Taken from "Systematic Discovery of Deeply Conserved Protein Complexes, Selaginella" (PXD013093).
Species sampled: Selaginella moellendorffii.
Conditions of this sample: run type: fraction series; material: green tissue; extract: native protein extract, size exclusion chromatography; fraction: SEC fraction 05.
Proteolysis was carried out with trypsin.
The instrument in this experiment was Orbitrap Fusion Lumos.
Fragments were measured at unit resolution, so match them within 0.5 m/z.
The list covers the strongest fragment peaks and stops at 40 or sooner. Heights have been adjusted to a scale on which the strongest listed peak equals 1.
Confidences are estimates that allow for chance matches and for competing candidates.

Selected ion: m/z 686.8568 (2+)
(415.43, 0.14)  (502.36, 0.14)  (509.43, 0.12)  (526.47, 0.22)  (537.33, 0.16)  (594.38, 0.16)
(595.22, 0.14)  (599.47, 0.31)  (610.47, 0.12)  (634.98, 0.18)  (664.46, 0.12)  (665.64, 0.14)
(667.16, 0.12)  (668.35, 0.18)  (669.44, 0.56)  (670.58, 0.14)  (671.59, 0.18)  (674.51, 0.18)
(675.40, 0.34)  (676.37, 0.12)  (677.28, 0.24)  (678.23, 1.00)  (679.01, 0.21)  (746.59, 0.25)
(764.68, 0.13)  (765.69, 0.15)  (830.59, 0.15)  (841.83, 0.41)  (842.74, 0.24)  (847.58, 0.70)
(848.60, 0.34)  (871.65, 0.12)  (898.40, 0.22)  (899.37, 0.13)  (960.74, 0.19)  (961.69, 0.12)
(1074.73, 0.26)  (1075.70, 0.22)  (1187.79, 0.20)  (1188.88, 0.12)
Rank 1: GQLNLTDEDIVR
Conf.: 99%
PTMs: none; Chemical formula: C57H97N17O22; Matched intensity: 48%; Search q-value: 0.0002; Neutral mass: 1371.699 Da; Residues the ladder does not order: G1-Q2, D7-E8, D9-R12
Matched peaks: 502.36 = y4, 746.59 = y6, 847.58 = y7, 960.74 = y8, 1074.73 = y9, 1187.79 = y10, 594.38 = y10(2+), 526.47 = b5, 871.65 = b8, 830.59 = y7-NH3, 509.43 = b5-NH3, 610.47 = b6-NH3, 678.23 = parent-H2O(2+), 848.60 = y7 isotope, 961.69 = y8 isotope, 1075.70 = y9 isotope, 1188.88 = y10 isotope